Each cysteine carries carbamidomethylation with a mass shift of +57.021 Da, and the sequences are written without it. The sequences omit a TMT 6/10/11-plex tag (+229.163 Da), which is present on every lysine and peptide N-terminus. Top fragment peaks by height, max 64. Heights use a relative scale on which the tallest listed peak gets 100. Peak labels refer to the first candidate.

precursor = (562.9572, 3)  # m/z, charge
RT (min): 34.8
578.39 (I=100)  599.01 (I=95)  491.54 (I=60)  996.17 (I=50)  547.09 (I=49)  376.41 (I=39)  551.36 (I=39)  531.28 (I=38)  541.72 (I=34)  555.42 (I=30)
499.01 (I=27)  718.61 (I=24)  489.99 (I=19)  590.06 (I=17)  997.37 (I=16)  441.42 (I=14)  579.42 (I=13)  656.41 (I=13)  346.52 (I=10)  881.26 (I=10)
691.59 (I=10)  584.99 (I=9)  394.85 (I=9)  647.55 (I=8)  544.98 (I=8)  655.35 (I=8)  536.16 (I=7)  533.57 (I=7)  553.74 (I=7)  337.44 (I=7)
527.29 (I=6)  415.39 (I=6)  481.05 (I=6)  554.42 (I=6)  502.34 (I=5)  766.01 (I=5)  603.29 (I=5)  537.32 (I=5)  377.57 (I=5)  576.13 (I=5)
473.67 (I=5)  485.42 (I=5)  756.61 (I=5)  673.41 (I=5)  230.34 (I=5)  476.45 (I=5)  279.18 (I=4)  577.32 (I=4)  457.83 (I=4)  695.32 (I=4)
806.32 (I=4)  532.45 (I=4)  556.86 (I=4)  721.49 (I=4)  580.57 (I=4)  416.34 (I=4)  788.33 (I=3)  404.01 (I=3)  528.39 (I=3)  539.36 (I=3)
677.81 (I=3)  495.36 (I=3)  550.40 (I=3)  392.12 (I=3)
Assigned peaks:
376.41,y1
491.54,y2
578.39,y3
691.59,y4
346.52,y4++
404.01,y5++
415.39,b2
502.34,b3
718.61,b5
441.42,b6++
499.01,b7++
555.42,b8++
599.01,b9++
656.41,b10++
394.85,y5-H2O++
489.99,b7-H2O++
590.06,b9-H2O++
647.55,b10-H2O++
377.57,y1 isotope
579.42,y3 isotope
Top hit: NASTDYDLSDK, 99%
Modified residues: only the fixed ones
Monoisotopic mass: 1685.8514 Da
Mass error: -1.0 ppm
Matched intensity: 55%
Backbone bonds with an ion: 8 of 10
Organism: Homo sapiens
Precursor neutral mass: 1685.850 Da
Specificity: one end was not made by the enzyme

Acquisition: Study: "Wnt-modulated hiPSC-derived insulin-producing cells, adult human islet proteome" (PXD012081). Sample from Homo sapiens. Sample conditions: run type: fraction series; material: hiPSC-derived pancreatic endocrine cells and adult pancreatic islets (mixed in TMT pool); extract: basic pH reversed-phase peptide fraction. For digestion, trypsin was used. The instrument was Orbitrap Fusion, and the fragmentation method was CID. Fragment masses are of low resolution, good to about 0.5 m/z.